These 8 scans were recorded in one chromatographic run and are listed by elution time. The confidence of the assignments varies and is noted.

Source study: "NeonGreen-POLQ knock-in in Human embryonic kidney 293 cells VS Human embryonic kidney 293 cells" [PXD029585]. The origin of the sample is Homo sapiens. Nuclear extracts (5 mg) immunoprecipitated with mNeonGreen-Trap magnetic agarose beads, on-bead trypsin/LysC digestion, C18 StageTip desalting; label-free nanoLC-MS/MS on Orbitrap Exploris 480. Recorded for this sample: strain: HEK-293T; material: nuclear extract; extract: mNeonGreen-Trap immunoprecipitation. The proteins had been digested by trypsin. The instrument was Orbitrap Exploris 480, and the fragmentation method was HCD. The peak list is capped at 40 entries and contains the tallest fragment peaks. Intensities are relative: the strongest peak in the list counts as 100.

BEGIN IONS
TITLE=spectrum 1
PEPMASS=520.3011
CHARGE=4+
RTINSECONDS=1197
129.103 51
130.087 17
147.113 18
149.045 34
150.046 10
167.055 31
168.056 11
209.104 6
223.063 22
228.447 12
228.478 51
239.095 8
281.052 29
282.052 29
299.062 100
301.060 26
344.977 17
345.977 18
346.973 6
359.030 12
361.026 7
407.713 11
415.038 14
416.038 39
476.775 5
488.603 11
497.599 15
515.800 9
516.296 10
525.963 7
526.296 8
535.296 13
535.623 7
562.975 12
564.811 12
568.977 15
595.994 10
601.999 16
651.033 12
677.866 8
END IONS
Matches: not identified

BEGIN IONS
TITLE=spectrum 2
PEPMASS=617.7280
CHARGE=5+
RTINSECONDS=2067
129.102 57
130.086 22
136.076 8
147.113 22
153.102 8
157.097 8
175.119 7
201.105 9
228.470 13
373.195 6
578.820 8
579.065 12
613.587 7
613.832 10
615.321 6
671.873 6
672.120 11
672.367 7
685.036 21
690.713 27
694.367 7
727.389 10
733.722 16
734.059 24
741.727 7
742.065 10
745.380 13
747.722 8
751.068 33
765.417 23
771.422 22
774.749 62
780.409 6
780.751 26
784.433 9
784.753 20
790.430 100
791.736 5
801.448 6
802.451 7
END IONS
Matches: {"ATPMPSRPSTTPFIDKKPTSAKPSSTTPR": "tentative, 50%", "other": "tentative, 50%"}
Peaks accounted for: {"175.119": "y1", "373.195": "y7++", "745.380": "y7", "780.751": "b22+++"}

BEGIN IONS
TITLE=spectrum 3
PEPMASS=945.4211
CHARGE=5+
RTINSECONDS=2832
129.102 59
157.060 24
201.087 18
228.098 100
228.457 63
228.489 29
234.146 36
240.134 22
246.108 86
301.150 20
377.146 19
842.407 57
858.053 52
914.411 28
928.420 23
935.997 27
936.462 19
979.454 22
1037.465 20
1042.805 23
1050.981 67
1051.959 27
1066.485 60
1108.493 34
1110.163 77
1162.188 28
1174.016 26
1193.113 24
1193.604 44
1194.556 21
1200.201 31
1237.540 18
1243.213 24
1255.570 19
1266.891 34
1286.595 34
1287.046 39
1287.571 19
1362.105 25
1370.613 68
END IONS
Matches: unknown

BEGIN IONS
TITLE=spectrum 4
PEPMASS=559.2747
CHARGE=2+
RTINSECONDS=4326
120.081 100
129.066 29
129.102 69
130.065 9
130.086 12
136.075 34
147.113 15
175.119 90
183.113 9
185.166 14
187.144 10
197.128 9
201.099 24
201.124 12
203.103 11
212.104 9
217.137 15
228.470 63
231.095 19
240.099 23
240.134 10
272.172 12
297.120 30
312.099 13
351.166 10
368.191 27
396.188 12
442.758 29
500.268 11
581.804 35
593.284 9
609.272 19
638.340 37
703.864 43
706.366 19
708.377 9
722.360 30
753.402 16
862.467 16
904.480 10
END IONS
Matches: unidentified

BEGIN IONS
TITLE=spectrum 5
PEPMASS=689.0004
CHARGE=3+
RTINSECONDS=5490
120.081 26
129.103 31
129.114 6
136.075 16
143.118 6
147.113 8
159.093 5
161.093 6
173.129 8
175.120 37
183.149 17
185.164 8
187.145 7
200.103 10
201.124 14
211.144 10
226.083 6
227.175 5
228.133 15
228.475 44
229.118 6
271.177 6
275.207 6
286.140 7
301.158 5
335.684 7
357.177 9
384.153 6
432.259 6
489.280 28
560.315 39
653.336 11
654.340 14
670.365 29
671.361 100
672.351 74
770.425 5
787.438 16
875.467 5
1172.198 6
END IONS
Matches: unidentified

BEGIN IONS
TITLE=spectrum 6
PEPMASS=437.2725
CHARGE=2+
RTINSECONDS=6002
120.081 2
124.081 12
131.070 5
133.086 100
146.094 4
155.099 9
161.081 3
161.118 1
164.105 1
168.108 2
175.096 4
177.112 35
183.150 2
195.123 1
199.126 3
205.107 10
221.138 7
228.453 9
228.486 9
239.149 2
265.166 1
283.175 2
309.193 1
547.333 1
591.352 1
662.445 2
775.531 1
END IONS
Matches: none found

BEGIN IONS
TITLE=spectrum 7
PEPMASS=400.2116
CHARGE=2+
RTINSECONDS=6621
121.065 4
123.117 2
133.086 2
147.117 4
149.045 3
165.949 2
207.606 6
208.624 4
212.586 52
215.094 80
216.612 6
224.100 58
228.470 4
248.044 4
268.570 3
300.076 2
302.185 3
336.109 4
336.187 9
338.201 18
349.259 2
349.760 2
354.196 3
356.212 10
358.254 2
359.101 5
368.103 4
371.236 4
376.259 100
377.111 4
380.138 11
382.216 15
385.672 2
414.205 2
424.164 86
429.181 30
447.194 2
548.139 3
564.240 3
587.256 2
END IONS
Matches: no peptide assigned

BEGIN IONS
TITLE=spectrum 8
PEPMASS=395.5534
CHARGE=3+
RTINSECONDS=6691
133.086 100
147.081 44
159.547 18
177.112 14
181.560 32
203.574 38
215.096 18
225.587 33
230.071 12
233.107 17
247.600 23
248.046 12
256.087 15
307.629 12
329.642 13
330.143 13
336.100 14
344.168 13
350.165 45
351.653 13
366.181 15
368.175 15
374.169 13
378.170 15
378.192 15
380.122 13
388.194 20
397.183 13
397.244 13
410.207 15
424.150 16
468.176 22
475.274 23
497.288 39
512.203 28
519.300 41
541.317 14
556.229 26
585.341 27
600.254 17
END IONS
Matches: unidentified